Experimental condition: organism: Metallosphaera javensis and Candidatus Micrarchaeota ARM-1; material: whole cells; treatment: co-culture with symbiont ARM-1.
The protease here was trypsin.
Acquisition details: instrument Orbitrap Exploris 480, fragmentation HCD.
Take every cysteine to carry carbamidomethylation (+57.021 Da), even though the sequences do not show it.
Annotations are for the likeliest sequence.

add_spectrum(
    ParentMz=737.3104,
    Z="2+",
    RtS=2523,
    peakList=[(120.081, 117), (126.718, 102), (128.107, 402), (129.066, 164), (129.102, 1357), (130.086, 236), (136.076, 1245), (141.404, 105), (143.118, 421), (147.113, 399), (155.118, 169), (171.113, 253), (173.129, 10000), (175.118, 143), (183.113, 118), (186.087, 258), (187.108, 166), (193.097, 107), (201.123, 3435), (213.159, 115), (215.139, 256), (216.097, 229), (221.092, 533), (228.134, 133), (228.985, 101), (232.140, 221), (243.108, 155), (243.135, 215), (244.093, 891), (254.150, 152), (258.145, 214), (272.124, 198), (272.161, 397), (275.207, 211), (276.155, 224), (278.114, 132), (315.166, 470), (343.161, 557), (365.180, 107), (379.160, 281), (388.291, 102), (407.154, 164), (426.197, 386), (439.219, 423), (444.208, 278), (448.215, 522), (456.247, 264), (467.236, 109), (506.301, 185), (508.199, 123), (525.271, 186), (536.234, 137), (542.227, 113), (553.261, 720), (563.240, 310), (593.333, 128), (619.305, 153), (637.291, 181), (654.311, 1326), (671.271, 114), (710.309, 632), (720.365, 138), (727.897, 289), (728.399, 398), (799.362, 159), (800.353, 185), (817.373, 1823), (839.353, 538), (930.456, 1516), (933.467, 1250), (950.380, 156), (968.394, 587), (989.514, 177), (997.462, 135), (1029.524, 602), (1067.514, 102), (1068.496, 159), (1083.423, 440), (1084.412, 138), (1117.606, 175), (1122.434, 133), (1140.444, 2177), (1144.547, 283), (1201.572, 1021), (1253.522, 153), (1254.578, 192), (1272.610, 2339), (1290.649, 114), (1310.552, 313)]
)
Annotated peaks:
- 175.118: y1 +R
- 232.140: y2 +G
- 448.215: y4 +SE
- 563.240: y5 +D
- 710.309: y6 +F
- 839.353: y7 +E
- 968.394: y8 +E
- 1083.423: y9 +D
- 1140.444: y10 +G
- 1253.522: y11 +I
- 1310.552: y12 +G
- 221.092: b2 +YG
- 950.380: y8-18
- 1122.434: y10-18
- 193.097: a2
- 120.081: immonium F
- 136.076: immonium Y
Best hit: YGIGDEEFDSEGR 0.99
Chemical formula: C62H88N16O26
Calculated mass: 1472.6056 Da
Precursor mass error: +0.5 ppm
Bond coverage: 11 of 12